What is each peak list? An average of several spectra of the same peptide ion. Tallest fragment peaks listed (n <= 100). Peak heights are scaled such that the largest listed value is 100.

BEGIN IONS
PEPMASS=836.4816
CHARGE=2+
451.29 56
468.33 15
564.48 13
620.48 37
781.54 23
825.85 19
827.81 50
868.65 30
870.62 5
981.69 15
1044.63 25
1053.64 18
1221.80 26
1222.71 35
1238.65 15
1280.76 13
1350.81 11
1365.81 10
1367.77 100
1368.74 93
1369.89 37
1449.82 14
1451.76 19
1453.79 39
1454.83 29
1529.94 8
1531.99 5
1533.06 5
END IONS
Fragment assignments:
m/z 451.29: y(1)
m/z 564.48: y(2)
m/z 620.48: b(3)
m/z 781.54: y(4)
m/z 827.81: prec-H2O++
m/z 868.65: y(5)
m/z 981.69: y(6)
m/z 1221.80: b(9)
m/z 1280.76: y(9)
Proposed peptide: (itraq8)-SVEALSGC(cam)LK(itraq8) (99%)
Monoisotopic mass: 1670.9487 Da
Explained intensity: 35%
Order taken from the database: V2-E3, G7-C8

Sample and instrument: The biological source of the sample is Arabidopsis thaliana. The experiment used CID for fragmentation. The fragment scans are low resolution (about ±0.5 m/z).